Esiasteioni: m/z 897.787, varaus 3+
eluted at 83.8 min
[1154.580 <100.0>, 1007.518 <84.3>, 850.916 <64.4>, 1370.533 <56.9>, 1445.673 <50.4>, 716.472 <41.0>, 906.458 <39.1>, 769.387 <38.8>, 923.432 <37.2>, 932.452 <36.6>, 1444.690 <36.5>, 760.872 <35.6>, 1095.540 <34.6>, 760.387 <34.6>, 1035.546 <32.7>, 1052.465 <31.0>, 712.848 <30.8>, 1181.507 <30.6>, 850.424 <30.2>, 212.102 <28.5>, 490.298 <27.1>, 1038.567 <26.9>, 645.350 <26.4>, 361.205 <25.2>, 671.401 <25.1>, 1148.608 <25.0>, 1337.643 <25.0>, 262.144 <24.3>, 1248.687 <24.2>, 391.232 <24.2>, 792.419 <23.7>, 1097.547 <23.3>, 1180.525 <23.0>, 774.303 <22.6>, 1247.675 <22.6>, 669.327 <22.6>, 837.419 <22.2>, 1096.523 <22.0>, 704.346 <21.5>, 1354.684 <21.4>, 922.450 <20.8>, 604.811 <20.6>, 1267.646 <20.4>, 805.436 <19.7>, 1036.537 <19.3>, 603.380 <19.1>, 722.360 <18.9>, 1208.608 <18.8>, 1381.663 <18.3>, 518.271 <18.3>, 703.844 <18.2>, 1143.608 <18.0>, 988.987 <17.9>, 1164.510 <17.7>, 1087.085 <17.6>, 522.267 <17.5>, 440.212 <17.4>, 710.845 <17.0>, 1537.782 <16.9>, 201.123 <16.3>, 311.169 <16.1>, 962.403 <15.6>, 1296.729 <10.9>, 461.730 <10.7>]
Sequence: LKHELTDEELQ[Deamidated]SLFTNFANVVDK
Conf.: 0.99
Molecular formula: C120H187N29O41
Calculated monoisotopic mass: 2690.3439 Da
Protein: Afamin (AFM, P43652)
Protein positions: 557-579
Protein's organism: Homo sapiens
Precursor neutral mass: 2690.339 Da
Annotation: y2 = 262.144, y3 = 361.205, y6 = 645.350, y7 = 792.419, y8 = 906.458, y9 = 1007.518, y10 = 1154.580, y11 = 1267.646, y12 = 1354.684, b9 = 1095.540, b10 = 1208.608, b10^2 = 604.811, b11 = 1337.643, b11^2 = 669.327, b12^2 = 712.848, b13 = 1537.782, b13^2 = 769.387, b12-18^2 = 703.844, b12-17^2 = 704.346, b13-18^2 = 760.387, b13-17^2 = 760.872

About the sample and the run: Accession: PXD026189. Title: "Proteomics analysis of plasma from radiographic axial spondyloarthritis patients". Sample source (organism): Homo sapiens. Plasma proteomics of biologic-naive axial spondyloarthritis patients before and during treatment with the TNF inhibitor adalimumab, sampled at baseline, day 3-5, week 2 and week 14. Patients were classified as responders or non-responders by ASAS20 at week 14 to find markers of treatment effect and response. Recorded for this sample: material: depleted plasma; treatment: adalimumab; clinical group: axial spondyloarthritis, non-responder. Proteins were cut into peptides with trypsin. Recorded on Q Exactive HF.